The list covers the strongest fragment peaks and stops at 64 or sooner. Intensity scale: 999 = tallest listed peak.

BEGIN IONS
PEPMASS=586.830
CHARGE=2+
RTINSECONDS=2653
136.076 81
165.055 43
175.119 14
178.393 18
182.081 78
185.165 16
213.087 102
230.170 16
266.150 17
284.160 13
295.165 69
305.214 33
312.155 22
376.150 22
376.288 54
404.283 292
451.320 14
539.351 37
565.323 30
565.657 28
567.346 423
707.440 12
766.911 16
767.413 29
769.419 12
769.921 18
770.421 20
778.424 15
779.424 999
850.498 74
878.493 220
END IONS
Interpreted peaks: 136.08 imm Y | 182.08 y1 | 213.09 int(PD) | 295.17 y2 | 305.21 cleaved tag | 312.16 int(PDV) | 376.15 int(YPD) | 376.29 a1 | 404.28 b1 | 539.35 a2 | 567.35 b2 | 779.42 b4 | 850.50 a5 | 878.49 b5
Match: (+304.21)-VYPDVLY
Confidence: probable
Other candidates: n/a
PTMs: a TMTpro tag on the N-terminus
Share of listed intensity explained: 88%
Cleavages seen: 5 of 6
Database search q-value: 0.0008
Source protein: Phosphoglycerate mutase 1 (GPM1, P00950)
Protein positions: 48-54
Organism: Saccharomyces cerevisiae
Observed mass: 1171.645 Da
Termini: one end was not made by the enzyme

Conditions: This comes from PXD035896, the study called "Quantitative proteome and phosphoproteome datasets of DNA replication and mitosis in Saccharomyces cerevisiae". The sample comes from Saccharomyces cerevisiae. The study profiles proteome and phosphoproteome changes during S-phase progression and mitotic arrest in budding yeast. Triplicate cultures were synchronized in G1 with alpha factor and released into fresh medium (harvested at 30 and 40 min, early and late S-phase) or into nocodazole (harvested at 90 min, mitotic arrest). Samples were multiplexed with TMT isobaric tags. The sample: strain: W303; material: cells; genotype: wild type; medium: YEPD (yeast extract, peptone, glucose); method: TMT isobaric labelling. Proteins were digested with trypsin. Acquired with HCD fragmentation.